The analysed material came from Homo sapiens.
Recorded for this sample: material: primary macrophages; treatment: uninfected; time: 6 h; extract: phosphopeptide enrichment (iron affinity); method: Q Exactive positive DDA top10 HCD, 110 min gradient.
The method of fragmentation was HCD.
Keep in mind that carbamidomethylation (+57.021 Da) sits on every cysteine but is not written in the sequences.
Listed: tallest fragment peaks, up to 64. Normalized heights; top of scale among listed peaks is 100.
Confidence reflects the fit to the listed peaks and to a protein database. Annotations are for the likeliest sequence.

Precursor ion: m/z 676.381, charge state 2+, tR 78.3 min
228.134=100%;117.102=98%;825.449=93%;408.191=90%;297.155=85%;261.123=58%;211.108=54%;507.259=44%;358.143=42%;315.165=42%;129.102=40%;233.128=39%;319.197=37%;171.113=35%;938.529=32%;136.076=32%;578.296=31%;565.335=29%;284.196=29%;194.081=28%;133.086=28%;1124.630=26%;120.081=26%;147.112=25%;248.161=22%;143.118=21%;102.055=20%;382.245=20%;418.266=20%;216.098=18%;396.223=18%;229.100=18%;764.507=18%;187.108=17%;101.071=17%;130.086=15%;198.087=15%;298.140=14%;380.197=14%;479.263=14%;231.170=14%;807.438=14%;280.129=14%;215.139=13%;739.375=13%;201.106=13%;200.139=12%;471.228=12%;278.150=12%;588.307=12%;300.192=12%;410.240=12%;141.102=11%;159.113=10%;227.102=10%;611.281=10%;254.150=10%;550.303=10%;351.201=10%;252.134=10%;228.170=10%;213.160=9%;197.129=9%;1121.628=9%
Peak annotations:
- 147.11: y1 +K
- 248.16: y2 +T
- 319.20: y3 +A
- 418.27: y4 +V
- 565.34: y5 +F
- 825.45: y7 +PY
- 938.53: y8 +L
- 1124.63: y10 +SV
- 228.13: b2 +VQ
- 315.17: b3 +S
- 129.10: y1-H2O
- 130.09: y1-NH3
- 807.44: y7-H2O
- 211.11: b2-NH3
- 297.16: b3-H2O
- 298.14: b3-NH3
- 396.22: b4-H2O
- 200.14: a2
- 143.12: internal-VA-CO
- 159.11: internal-SV-CO
- 171.11: internal-VA
- 187.11: internal-SV
- 198.09: internal-QS-H2O
- 213.16: internal-VL
- 216.10: internal-QS
- 233.13: internal-PY-CO
- 261.12: internal-PY
- 300.19: internal-SVL
- 408.19: internal-PYF
- 507.26: internal-PYFV
- 578.30: internal-PYFVA
- 101.07: imm. Q
- 120.08: imm. F
- 136.08: imm. Y
Best candidate: VQSVLPYFVATK
Reliability: strong, 90%
Cleavages seen: 9 of 11; Protein match: Very-long-chain 3-oxoacyl-CoA reductase (HSD17B12, Q53GQ0); Position in protein: 227-238; Taxon: Homo sapiens